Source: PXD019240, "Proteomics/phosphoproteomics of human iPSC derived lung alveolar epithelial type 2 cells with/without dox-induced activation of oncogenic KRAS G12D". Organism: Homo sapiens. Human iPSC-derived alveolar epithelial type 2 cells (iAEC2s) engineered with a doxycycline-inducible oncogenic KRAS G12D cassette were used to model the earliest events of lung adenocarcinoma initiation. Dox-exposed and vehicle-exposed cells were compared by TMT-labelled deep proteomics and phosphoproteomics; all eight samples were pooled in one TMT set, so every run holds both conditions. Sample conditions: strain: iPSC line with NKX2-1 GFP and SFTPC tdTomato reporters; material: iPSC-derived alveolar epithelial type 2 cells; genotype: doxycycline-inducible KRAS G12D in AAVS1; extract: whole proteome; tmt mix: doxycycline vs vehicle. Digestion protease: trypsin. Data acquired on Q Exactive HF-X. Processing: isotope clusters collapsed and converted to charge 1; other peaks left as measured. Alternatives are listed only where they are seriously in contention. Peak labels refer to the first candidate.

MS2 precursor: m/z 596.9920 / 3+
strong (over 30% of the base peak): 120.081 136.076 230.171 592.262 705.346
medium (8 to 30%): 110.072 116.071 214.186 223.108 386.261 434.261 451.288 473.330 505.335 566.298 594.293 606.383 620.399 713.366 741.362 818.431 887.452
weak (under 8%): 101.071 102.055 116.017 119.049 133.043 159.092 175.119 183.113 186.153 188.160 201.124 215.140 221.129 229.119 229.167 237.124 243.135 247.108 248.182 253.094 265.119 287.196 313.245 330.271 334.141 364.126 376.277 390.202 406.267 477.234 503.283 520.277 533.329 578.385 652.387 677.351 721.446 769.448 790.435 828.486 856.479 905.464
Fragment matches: {"y1": 116.071, "y2": 473.330, "y3": 620.399, "y4": 721.446, "b1": 390.202, "b2": 477.234, "b3": 592.262, "b4": 705.346, "b5": 818.431, "b6": 905.464, "b6-H2O": 887.452, "a4": 677.351, "a5": 790.435, "internal IS-H2O": 183.113, "internal IS": 201.124, "internal DI": 229.119, "internal YT-CO": 237.124, "internal YT-H2O": 247.108, "internal YT": 265.119, "internal FK[TMT6plex]": 505.335, "internal TFK[TMT6plex]": 606.383, "internal YTFK[TMT6plex]": 769.448, "imm F": 120.081, "imm C(cam)": 133.043, "imm Y": 136.076, "cleaved tag": 230.171}
Top hit: [TMT6plex]-C[Carbamidomethyl]SDIISYTFK[TMT6plex]P, probability 99%
PTMs: a TMT 6/10/11-plex tag on the N-terminus, carbamidomethylation on C1 and a TMT 6/10/11-plex tag on K10
Theoretical neutral mass: 1787.9534 Da
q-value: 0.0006
Protein match: Gem-associated protein 7 (GEMIN7, Q9H840)
Measured neutral mass: 1787.954 Da